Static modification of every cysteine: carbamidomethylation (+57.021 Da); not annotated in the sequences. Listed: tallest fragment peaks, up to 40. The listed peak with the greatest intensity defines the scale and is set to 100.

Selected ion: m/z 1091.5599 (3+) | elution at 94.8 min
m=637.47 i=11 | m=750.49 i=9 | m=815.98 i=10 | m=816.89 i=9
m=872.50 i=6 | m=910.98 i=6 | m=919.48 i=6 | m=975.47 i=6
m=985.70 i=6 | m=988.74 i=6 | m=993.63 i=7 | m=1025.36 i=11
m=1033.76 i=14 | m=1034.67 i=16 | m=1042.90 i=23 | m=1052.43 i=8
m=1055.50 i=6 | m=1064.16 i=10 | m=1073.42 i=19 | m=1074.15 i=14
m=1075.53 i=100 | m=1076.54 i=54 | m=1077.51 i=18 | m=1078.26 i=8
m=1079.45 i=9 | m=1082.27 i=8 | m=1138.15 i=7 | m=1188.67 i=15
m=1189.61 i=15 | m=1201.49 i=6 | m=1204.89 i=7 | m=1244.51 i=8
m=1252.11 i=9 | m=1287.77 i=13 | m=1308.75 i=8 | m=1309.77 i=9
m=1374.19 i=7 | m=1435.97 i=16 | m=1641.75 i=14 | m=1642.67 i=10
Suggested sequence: NGEKVEINIGDNENDPVFVIPDILPHLDR isolated at M+1 - 25% / NGEKVEIN[Deamidated]IGDNENDPVFVIPDILPHLDR - 20% / NGEKVEINIGDNEN[Deamidated]DPVFVIPDILPHLDR - 15% / NGEKVEINIGDN[Deamidated]ENDPVFVIPDILPHLDR - 10%
Matched peaks, taking the likeliest candidate:
  637.47 y5
  750.49 y6
  1075.53 y9
  1188.67 y10
  1287.77 y11
  815.98 y14^2
  1052.43 y18^2
  1138.15 y20^2
  1252.11 y22^2
  872.50 y23^3
  1641.75 b15
  919.48 b17^2
  1033.76 b19-H2O^2
  1042.90 b19^2 or y18-H2O^2
  1076.54 y9 13C
  1642.67 b15 13C

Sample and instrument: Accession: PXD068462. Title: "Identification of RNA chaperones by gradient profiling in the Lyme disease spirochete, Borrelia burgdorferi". The sample originates from Borreliella burgdorferi. Experimental condition: run type: fraction series; strain: B31-5A4; material: cell lysate; medium: BSK-II medium; extract: glycerol gradient 10-40% fraction; fraction: fraction 7. Protease used: trypsin. Fragmentation: CID; instrument: LTQ Orbitrap Velos. Fragment masses are of low resolution, good to about 0.5 m/z.